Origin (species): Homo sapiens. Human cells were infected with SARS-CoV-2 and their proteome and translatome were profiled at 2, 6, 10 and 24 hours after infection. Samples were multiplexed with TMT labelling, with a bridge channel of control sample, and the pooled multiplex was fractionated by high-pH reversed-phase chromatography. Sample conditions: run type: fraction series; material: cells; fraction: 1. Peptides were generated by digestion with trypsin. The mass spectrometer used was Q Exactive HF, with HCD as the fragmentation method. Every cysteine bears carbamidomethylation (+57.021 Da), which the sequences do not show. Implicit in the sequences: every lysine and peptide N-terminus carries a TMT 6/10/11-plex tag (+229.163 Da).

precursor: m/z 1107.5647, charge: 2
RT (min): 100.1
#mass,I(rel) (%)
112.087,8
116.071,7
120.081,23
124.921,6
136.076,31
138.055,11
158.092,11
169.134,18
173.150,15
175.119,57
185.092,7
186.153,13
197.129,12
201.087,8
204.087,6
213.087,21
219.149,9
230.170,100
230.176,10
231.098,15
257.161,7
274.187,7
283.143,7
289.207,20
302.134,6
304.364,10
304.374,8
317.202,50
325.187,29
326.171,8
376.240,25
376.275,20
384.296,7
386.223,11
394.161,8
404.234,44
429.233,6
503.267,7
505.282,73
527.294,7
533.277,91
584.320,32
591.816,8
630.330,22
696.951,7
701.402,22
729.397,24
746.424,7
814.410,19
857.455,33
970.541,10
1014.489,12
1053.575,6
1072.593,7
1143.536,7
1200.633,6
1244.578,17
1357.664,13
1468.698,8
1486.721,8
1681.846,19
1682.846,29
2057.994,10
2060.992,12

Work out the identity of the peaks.
mz,ion
175.119,y1
274.187,y2
584.320,y4
814.410,y6
1014.489,y8
1143.536,y9
1244.578,y10
1357.664,y11
1681.846,y14
317.202,b1
404.234,b2
533.277,b3
630.330,b4
729.397,b5
857.455,b6
970.541,b7
1200.633,b9
158.092,y1-17
257.161,y2-17
1468.698,y12-17
386.223,b2-18
1053.575,b8-18
289.207,a1
376.240,a2
505.282,a3
701.402,a5
169.134,internal PV-28
197.129,internal PV
201.087,internal EA
213.087,internal TE-18
231.098,internal TE
302.134,internal TEA
325.187,internal PVQ
326.171,internal EPV
394.161,internal TEY
112.087,imm(R-17)
120.081,imm(F)
136.076,imm(Y)
230.170,intact tag
1682.846,y14 M+1

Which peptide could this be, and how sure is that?
SSEPVQLTEAETEYFVR (firm)